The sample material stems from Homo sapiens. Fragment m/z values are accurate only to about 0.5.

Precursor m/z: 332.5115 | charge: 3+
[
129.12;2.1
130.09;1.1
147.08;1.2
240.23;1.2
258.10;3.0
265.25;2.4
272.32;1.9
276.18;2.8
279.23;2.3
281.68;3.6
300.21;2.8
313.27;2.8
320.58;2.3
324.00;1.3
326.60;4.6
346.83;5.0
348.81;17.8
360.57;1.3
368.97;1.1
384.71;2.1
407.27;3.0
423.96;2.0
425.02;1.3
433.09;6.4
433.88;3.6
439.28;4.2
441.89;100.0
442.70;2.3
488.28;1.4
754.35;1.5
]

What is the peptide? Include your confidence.
IKEWYEK
Assignment confidence: good

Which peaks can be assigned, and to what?
441.89 [y6^2+], 326.60 [precursor-H2O^3+], 439.28 [y3], 258.10 [y2-H2O], 276.18 [y2], 313.27 [y4^2+], 279.23 [b4^2+], 129.12 [y1-H2O], 754.35 [y5]